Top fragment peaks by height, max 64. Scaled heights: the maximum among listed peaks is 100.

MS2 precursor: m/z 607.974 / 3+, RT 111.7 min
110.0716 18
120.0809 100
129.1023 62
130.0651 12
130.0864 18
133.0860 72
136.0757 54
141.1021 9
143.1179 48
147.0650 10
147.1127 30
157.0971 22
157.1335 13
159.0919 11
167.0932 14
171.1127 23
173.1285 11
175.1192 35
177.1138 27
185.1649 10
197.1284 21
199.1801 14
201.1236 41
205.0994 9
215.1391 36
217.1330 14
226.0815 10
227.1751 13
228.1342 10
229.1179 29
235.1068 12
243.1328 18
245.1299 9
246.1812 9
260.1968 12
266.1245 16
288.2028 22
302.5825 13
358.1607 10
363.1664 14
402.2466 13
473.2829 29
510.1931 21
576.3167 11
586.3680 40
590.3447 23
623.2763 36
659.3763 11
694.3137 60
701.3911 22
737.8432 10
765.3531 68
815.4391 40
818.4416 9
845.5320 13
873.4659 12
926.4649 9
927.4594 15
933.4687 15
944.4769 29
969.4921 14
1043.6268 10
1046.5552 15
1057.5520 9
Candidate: [Carbamidomethyl]-HAEDLAALENDLANLR [speculative] or H[Carbamidomethyl]AEDLAALENDLANLR [speculative]
Neutral mass: 1820.900 Da
Labelled peaks for the first candidate: 110.07 = immonium H, 167.09 = a1, 175.12 = y1, 266.12 = b2, 288.20 = y2, 358.16 = internal EDL, 402.25 = y3, 473.28 = y4, 510.19 = b4, 586.37 = y5, 623.28 = b5, 694.31 = b6, 701.39 = y6, 765.35 = b7, 815.44 = y7, 926.46 = y8-H2O, 927.46 = y8-NH3, 944.48 = y8, 1057.55 = y9

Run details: Organism(s): Tenebrio molitor. Sample conditions: material: ovary; time: 1 days post-eclosion. Protease for the digest: trypsin. Instrument used: Q Exactive HF. Fragmentation used: HCD.